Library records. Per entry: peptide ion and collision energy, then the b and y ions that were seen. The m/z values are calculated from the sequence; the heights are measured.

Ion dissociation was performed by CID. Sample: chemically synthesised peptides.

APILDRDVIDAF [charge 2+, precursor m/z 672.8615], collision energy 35
-----
237.123 ... 7.00 <y2>
282.181 ... 4.00 <b3>
333.700 ... 3.00 <b6++>
352.150 ... 7.00 <y3>
395.265 ... 4.00 <b4>
418.219 ... 1.00 <y7++>
440.748 ... 7.00 <b8++>
465.234 ... 12.00 <y4>
475.733 ... 2.00 <y8++>
497.290 ... 7.00 <b9++>
510.292 ... 8.00 <b5>
532.275 ... 4.00 <y9++>
554.803 ... 100.00 <b10++>
564.303 ... 4.00 <y5>
588.817 ... 7.00 <y10++>
590.322 ... 64.99 <b11++>
637.343 ... 14.00 <y11++>
666.393 ... 2.00 <b6>
781.420 ... 6.00 <b7>
835.431 ... 5.00 <y7>
880.489 ... 41.99 <b8>
950.458 ... 10.00 <y8>
993.573 ... 64.99 <b9>
1063.542 ... 9.00 <y9>
1108.600 ... 23.00 <b10>
1176.626 ... 4.00 <y10>
1179.637 ... 10.00 <b11>
-----

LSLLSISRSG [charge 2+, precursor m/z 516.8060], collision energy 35
-----
163.071 ... 7.00 <y2>
201.123 ... 6.00 <b2>
314.207 ... 22.00 <b3>
319.172 ... 21.00 <y3>
406.204 ... 50.00 <y4>
416.748 ... 16.00 <y8++>
427.292 ... 52.00 <b4>
435.774 ... 27.00 <b8++>
460.264 ... 7.00 <y9++>
479.290 ... 31.01 <b9++>
606.321 ... 100.00 <y6>
627.408 ... 12.00 <b6>
714.440 ... 12.00 <b7>
719.405 ... 37.01 <y7>
832.489 ... 18.01 <y8>
870.541 ... 43.99 <b8>
919.521 ... 5.00 <y9>
-----

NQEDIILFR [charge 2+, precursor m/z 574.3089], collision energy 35
-----
175.119 ... 13.00 <y1>
243.109 ... 30.00 <b2>
322.187 ... 39.99 <y2>
372.151 ... 17.00 <b3>
435.271 ... 52.98 <y3>
453.258 ... 5.00 <y7++>
487.178 ... 12.00 <b4>
517.287 ... 6.00 <y8++>
548.355 ... 64.01 <y4>
600.262 ... 16.00 <b5>
661.440 ... 17.00 <y5>
713.346 ... 17.00 <b6>
776.466 ... 40.99 <y6>
826.430 ... 12.00 <b7>
905.509 ... 100.00 <y7>
973.499 ... 4.00 <b8>
-----

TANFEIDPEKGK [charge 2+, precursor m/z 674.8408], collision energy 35
-----
204.134 ... 3.00 <y2>
287.135 ... 4.00 <b3>
332.229 ... 9.00 <y3>
434.203 ... 7.00 <b4>
461.272 ... 1.00 <y4>
531.777 ... 4.00 <y9++>
558.325 ... 100.00 <y5>
563.246 ... 9.00 <b5>
588.798 ... 47.00 <y10++>
624.317 ... 5.00 <y11++>
786.436 ... 29.00 <y7>
791.357 ... 27.00 <b7>
915.478 ... 31.01 <y8>
1017.452 ... 7.00 <b9>
1062.547 ... 17.00 <y9>
1145.547 ... 3.00 <b10>
1176.589 ... 8.00 <y10>
1202.569 ... 3.00 <b11>
-----

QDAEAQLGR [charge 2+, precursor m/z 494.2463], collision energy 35
-----
232.140 ... 66.65 <y2>
244.093 ... 16.66 <b2>
272.664 ... 16.66 <y5++>
345.224 ... 91.65 <y3>
444.173 ... 16.66 <b4>
473.283 ... 66.65 <y4>
544.320 ... 100.00 <y5>
673.363 ... 25.00 <y6>
744.400 ... 33.33 <y7>
-----

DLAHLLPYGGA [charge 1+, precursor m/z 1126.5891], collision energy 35
-----
437.214 ... 5.00 <b4>
464.214 ... 6.00 <y5>
550.298 ... 32.01 <b5>
577.298 ... 9.00 <y6>
663.382 ... 91.02 <b6>
690.382 ... 2.00 <y7>
760.435 ... 2.00 <b7>
827.441 ... 10.00 <y8>
898.478 ... 8.00 <y9>
923.499 ... 16.00 <b8>
980.520 ... 11.00 <b9>
1011.562 ... 11.00 <y10>
1037.542 ... 100.00 <b10>
-----

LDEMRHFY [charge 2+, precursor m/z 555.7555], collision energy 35
-----
182.081 ... 20.00 <y1>
229.118 ... 7.00 <b2>
311.658 ... 4.00 <y4++>
329.150 ... 25.00 <y2>
358.161 ... 5.00 <b3>
377.179 ... 11.00 <y5++>
391.684 ... 18.01 <b6++>
441.700 ... 47.00 <y6++>
465.219 ... 100.00 <b7++>
466.208 ... 6.00 <y3>
489.201 ... 3.00 <b4>
499.213 ... 18.01 <y7++>
622.310 ... 9.00 <y4>
645.302 ... 9.00 <b5>
753.350 ... 13.00 <y5>
782.361 ... 60.01 <b6>
882.393 ... 12.00 <y6>
929.430 ... 23.00 <b7>
997.420 ... 4.00 <y7>
-----

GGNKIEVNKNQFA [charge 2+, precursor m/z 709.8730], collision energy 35
-----
229.093 ... 3.00 <b3>
237.123 ... 5.00 <y2>
300.161 ... 2.00 <b6++>
349.695 ... 2.00 <b7++>
357.188 ... 26.00 <b4>
361.185 ... 4.00 <y6++>
365.182 ... 8.00 <y3>
406.717 ... 2.00 <b8++>
410.719 ... 1.00 <y7++>
470.272 ... 75.00 <b5>
475.241 ... 2.00 <y8++>
479.225 ... 12.00 <y4>
527.786 ... 39.99 <b10++>
531.783 ... 6.00 <y9++>
591.815 ... 79.98 <b11++>
595.830 ... 18.99 <y10++>
599.315 ... 66.99 <b6>
607.320 ... 37.99 <y5>
652.852 ... 14.00 <y11++>
665.349 ... 81.01 <b12++>
681.362 ... 18.99 <y12++>
698.383 ... 54.98 <b7>
721.363 ... 34.01 <y6>
812.426 ... 24.00 <b8>
820.431 ... 47.00 <y7>
940.521 ... 38.99 <b9>
949.474 ... 100.00 <y8>
1054.564 ... 12.00 <b10>
1062.558 ... 60.01 <y9>
1182.623 ... 10.00 <b11>
1190.653 ... 2.00 <y10>
-----

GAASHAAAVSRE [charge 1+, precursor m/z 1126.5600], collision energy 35
-----
391.194 ... 2.00 <y3>
424.194 ... 5.00 <b5>
490.262 ... 5.00 <y4>
495.231 ... 26.00 <b6>
561.299 ... 6.00 <y5>
566.268 ... 32.01 <b7>
632.336 ... 12.00 <y6>
637.305 ... 64.01 <b8>
703.373 ... 15.00 <y7>
736.374 ... 100.00 <b9>
823.406 ... 30.00 <b10>
840.432 ... 25.00 <y8>
927.464 ... 13.00 <y9>
979.507 ... 87.99 <b11>
998.501 ... 23.00 <y10>
1069.538 ... 4.00 <y11>
-----

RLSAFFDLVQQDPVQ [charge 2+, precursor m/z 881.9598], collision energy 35
-----
343.198 ... 18.99 <y3>
357.224 ... 1.00 <b3>
428.262 ... 4.00 <b4>
458.225 ... 14.00 <y4>
475.758 ... 2.00 <b8++>
575.330 ... 8.00 <b5>
586.283 ... 10.00 <y5>
653.351 ... 3.00 <b11++>
710.865 ... 8.00 <b12++>
714.342 ... 39.99 <y6>
722.398 ... 12.00 <b6>
759.391 ... 36.01 <b13++>
808.925 ... 93.99 <b14++>
813.410 ... 16.00 <y7>
837.425 ... 16.00 <b7>
926.494 ... 8.00 <y8>
950.509 ... 25.00 <b8>
1041.521 ... 7.00 <y9>
1049.578 ... 100.00 <b9>
1177.636 ... 31.01 <b10>
1188.589 ... 6.00 <y10>
1305.695 ... 38.99 <b11>
1335.658 ... 4.00 <y11>
1406.695 ... 2.00 <y12>
1420.722 ... 52.00 <b12>
1517.775 ... 7.00 <b13>
1616.843 ... 9.00 <b14>
-----

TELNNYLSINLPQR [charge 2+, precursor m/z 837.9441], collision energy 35
-----
344.182 ... 2.00 <b3>
400.230 ... 100.00 <y3>
458.225 ... 3.00 <b4>
513.314 ... 33.01 <y4>
572.267 ... 5.00 <b5>
627.357 ... 71.00 <y5>
666.357 ... 2.00 <y11++>
722.899 ... 24.00 <y12++>
735.331 ... 15.00 <b6>
740.441 ... 24.00 <y6>
787.420 ... 1.00 <y13++>
827.473 ... 60.01 <y7>
848.415 ... 5.00 <b7>
935.447 ... 6.00 <b8>
940.557 ... 54.98 <y8>
1048.531 ... 14.00 <b9>
1103.621 ... 15.00 <y9>
1162.574 ... 13.00 <b10>
1217.664 ... 8.00 <y10>
1275.658 ... 66.99 <b11>
1331.707 ... 9.00 <y11>
1444.791 ... 2.00 <y12>
1500.769 ... 3.00 <b13>
-----

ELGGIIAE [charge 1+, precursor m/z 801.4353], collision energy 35
-----
243.134 ... 1.04 <b2>
332.182 ... 4.17 <y3>
357.177 ... 7.29 <b4>
445.266 ... 2.08 <y4>
470.261 ... 64.60 <b5>
502.287 ... 2.08 <y5>
559.309 ... 12.50 <y6>
583.345 ... 89.60 <b6>
654.382 ... 100.00 <b7>
-----

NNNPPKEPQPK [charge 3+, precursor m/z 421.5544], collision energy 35
-----
229.093 ... 19.15 <b2>
235.142 ... 12.77 <y4++>
244.166 ... 6.38 <y2>
333.172 ... 2.13 <b6++>
343.136 ... 10.64 <b3>
363.711 ... 8.51 <y6++>
372.224 ... 6.38 <y3>
397.693 ... 4.25 <b7++>
412.237 ... 21.28 <y7++>
460.764 ... 76.61 <y8++>
469.277 ... 29.79 <y4>
510.249 ... 2.13 <b9++>
517.785 ... 44.68 <y9++>
537.242 ... 4.25 <b5>
574.807 ... 100.00 <y10++>
598.320 ... 8.51 <y5>
-----